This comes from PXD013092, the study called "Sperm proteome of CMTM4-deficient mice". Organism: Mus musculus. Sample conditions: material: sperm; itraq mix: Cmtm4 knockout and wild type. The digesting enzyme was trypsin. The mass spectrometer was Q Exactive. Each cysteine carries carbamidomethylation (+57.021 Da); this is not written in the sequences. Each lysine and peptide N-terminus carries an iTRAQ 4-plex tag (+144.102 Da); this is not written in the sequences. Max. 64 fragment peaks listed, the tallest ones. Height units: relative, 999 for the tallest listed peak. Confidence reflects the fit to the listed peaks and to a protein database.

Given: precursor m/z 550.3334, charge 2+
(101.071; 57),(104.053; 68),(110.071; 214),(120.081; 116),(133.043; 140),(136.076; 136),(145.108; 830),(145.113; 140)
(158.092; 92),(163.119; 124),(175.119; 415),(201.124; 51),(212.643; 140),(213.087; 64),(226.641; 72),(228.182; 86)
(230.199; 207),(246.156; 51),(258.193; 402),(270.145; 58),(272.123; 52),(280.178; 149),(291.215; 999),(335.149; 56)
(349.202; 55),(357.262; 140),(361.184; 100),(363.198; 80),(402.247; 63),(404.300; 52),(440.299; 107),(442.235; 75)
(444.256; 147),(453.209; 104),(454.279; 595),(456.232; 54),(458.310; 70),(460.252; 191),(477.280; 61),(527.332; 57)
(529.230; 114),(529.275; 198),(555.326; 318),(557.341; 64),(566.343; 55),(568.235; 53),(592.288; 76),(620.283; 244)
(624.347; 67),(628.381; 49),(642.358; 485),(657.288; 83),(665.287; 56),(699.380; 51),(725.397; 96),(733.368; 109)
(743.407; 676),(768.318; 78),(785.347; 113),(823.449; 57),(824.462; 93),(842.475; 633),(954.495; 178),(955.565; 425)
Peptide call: IVTSTYK (confidence 99%)
PTMs: only the fixed ones
Chemical formula: C45[13C]6H86N10[15N]2O14
Monoisotopic mass: 1098.6528 Da
Explained intensity: 55%
Backbone bonds with an ion: 6 of 6
From protein: Cathepsin Z (Ctsz, Q9WUU7)
Protein positions: 278-284
Species: Mus musculus
Neutral mass: 1098.652 Da
Residues the ladder does not order: none
Marked peaks: 136.076 imm(Y) | 145.108 cleaved tag | 201.124 int. VT | 230.199 a1 | 258.193 b1 | 291.215 y1 | 357.262 b2 | 363.198 y5-H2O^2 | 440.299 b3-H2O | 454.279 y2 | 458.310 b3 | 527.332 b4-H2O | 555.326 y3 | 624.347 y4-H2O | 628.381 b5-H2O | 642.358 y4 | 725.397 y5-H2O | 743.407 y5 | 824.462 y6-H2O | 842.475 y6